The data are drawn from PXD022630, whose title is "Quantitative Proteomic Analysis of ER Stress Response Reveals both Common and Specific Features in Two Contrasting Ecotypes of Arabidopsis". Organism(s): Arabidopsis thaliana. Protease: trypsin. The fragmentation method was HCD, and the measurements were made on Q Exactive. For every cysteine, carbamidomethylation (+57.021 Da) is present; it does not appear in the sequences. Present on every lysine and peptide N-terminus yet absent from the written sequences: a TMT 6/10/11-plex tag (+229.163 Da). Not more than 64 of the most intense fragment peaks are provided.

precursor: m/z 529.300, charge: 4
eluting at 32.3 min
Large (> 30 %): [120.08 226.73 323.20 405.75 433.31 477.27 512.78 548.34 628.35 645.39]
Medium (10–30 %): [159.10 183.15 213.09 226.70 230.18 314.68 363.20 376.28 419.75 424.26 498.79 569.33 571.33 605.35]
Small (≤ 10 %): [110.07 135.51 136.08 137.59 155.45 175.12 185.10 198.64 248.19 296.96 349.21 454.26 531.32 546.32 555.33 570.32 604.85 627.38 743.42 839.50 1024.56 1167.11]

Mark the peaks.
376.28 y1, 433.31 y2, 548.34 y3, 645.39 y4, 323.20 y4^2, 424.26 b2, 571.33 b3, 628.35 b4, 314.68 b4^2, 363.20 b5^2, 419.75 b6^2, 477.27 b7^2, 1024.56 b8, 512.78 b8^2, 569.33 b9^2, 604.85 b10^2, 531.32 y3-NH3, 627.38 y4-H2O, 185.10 int PD-CO, 213.09 int PD, 110.07 Imm-H, 120.08 Imm-F, 230.18 tag ion, 605.35 b10^2+i

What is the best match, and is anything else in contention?
- GHFGPIN(deam)ALAFNPDGK (0.98)

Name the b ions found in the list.
b2, b3, b4, b5, b6, b7, b8, b9 and b10.